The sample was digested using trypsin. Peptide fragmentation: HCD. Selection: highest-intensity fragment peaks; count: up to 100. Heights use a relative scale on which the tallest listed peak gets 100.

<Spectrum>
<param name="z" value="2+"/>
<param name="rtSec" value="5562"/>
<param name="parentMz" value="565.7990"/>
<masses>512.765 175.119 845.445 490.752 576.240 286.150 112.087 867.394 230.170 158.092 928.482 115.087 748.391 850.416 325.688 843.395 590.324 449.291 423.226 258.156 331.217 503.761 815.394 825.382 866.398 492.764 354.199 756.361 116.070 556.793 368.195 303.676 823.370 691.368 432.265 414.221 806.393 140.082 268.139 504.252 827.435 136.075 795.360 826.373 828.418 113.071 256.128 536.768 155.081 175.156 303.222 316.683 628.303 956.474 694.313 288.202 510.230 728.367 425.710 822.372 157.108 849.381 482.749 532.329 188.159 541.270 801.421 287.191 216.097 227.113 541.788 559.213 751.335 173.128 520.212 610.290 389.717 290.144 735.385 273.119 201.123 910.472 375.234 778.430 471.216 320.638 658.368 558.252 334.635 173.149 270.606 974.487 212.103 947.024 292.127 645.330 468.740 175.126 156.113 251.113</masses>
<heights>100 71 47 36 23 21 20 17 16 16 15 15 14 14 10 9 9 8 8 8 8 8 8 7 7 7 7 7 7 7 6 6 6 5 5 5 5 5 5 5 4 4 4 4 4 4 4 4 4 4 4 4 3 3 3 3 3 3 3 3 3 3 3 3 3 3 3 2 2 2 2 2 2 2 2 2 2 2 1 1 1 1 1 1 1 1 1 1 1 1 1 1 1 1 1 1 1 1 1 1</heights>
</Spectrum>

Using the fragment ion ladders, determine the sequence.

Converting the precursor at m/z 565.7990 (2+) to neutral mass gives 1129.583 Da.

y ladder (C-terminus first), start = water + proton (19.018):
y1 175.119: +156.101 = R
y2 288.202: +113.083 = L/I
y3 375.234: +87.032 = S
y5 590.324: +215.090 = a gap that may be N + T, or Q + S (this step gives no order)
y6 691.368: +101.044 = T
y7 748.391: +57.023 = G
y8 845.445: +97.054 = P
From the last y ion up to MH+: 285.15 = a gap that may be E + R, or V + W (this step gives no order)

From a start of one proton (1.007), the b ions read from the N-terminal end:
b2 286.150: +285.143 = a gap that may be E + R, or V + W (this step gives no order)
b 541.270: +255.120 = an open gap
b 628.303: +87.033 = S
b 756.361: +128.058 = Q
b 843.395: +87.034 = S
b 956.474: +113.079 = L/I
From the final b ion to the full peptide (MH+, water subtracted): 156.11 = R

What the steps support is <285.143>PGTSQSLR; they leave the rest open. Each L may be isoleucine.

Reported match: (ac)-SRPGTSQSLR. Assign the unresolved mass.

285.143 = (ac)-SR (calculated 285.144)
Its calculated mass is 1129.584 Da, and the precursor gives 1129.583.

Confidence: 0.99
Matched peaks:
immonium R-NH3 112.087
y1-H2O 157.108
y1-NH3 158.092
y1 175.119
int PGT 256.128
a2 258.156
b2-H2O 268.139
b2 286.150
y2 288.202
y3 375.234
y8-H2O++ 414.221
y8++ 423.226
int PGTSQ 471.216
y9-NH3++ 492.764
b5 541.270
precursor-H2O++ 556.793
int PGTSQS 558.252
y5 590.324
b6-H2O 610.290
b6 628.303
y6 691.368
a7 728.367
y7 748.391
b7 756.361
a8 815.394
b8-H2O 825.382
b8-NH3 826.373
y8-H2O 827.435
y8-NH3 828.418
b8 843.395
y8 845.445
a9 928.482
b9 956.474